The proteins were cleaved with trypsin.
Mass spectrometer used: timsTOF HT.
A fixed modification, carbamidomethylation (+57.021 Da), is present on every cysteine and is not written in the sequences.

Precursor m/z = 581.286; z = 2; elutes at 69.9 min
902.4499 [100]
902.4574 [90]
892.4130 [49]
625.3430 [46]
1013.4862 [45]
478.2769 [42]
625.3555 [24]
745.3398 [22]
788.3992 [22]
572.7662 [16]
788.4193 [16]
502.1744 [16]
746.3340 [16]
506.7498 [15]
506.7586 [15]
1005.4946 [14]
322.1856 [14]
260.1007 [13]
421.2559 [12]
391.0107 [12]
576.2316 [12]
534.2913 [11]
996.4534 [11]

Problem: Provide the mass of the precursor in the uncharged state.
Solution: It comes to 1160.557 Da, via (m/z − 1.00728) × 2.

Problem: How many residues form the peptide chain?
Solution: The peptide is 9 residues long.

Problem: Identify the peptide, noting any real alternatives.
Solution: MQNYFGVFR, probable

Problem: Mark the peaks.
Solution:
- 322.1856: y2
- 421.2559: y3
- 478.2769: y4
- 572.7662: precursor-17^2
- 625.3430: y5
- 788.3992: y6
- 902.4499: y7
- 1013.4862: y8-17

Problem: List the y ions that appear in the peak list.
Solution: y2, y3, y4, y5, y6 and y7.

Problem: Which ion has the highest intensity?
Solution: m/z 902.4499 = y7; the last 7 residues (NYFGVFR), charge 1+.